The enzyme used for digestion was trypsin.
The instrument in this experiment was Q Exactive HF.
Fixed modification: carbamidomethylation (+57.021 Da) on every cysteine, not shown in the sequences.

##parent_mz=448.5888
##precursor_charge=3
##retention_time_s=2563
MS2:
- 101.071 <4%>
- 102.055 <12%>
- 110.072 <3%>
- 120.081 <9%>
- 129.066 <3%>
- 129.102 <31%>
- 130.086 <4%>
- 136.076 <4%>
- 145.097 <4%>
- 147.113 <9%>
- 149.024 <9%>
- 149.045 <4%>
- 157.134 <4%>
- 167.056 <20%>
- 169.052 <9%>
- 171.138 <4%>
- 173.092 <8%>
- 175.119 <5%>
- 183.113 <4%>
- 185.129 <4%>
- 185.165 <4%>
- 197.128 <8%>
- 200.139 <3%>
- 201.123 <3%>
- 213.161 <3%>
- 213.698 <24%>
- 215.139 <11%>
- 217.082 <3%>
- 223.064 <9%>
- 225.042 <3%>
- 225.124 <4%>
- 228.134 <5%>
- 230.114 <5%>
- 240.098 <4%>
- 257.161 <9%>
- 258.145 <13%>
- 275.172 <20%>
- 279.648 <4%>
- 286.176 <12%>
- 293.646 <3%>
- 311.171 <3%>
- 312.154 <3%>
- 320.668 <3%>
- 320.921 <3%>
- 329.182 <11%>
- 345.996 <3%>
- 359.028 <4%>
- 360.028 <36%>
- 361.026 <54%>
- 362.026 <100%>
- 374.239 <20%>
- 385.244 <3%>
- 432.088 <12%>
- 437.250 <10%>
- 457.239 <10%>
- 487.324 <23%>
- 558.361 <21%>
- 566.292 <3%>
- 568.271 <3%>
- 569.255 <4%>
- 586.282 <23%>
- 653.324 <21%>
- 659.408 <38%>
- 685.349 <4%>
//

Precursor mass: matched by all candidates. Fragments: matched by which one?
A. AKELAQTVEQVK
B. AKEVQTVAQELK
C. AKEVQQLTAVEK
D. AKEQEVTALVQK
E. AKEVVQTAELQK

It is D, AKEQEVTALVQK. Looking at matched b and y ions, we get 4 for A, 3 for B, 3 for C, 12 for D and 4 for E.

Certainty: 99%
Marked peaks: {"147.11": "y1", "275.17": "y2", "374.24": "y3", "487.32": "y4", "558.36": "y5", "659.41": "y6", "200.14": "b2", "329.18": "b3", "457.24": "b4", "586.28": "b5", "293.65": "b5++", "685.35": "b6", "129.10": "y1-H2O", "130.09": "y1-NH3", "257.16": "y2-H2O", "258.15": "y2-NH3", "183.11": "b2-NH3", "311.17": "b3-H2O", "312.15": "b3-NH3", "568.27": "b5-H2O", "569.26": "b5-NH3", "286.18": "internal TAL", "385.24": "internal VTAL", "101.07": "Imm-Q", "102.06": "Imm-E"}